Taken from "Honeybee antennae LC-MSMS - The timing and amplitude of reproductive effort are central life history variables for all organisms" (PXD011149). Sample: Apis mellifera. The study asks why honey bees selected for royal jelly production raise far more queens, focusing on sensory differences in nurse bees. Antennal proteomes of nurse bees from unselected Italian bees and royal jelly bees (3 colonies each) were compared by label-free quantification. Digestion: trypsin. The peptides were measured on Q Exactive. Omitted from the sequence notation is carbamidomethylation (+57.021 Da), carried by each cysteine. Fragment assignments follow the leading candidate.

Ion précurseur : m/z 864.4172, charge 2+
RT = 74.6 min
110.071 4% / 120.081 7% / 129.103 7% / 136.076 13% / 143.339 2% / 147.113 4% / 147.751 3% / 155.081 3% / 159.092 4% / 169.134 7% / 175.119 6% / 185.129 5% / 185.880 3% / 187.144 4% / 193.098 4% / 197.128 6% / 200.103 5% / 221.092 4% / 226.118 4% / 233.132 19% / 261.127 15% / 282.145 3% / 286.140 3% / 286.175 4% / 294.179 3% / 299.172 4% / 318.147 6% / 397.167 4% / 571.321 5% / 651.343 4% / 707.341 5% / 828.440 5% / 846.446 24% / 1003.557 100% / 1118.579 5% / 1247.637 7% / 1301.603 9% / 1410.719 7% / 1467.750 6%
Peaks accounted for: 175.119 y(1) | 1003.557 y(8) | 1118.579 y(9) | 1247.637 y(10) | 261.127 b(2) | 318.147 b(3) | 197.128 b(2)-CH4SO | 233.132 a(2) | 193.098 GY-CO internal | 221.092 GY internal | 226.118 PQ internal | 120.081 imm(F) | 136.076 imm(Y)
Peptide call: M(ox)LGYEDPQFTELLR, 90%
Modified residues: oxidation on M1
Elemental formula: C77H118N18O25S
Mass error: -2.2 ppm
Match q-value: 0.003
From protein: Citrate synthase (410059, A0A7M7R5Z7)
Stretches of unproven order: M1-L2, P7-L13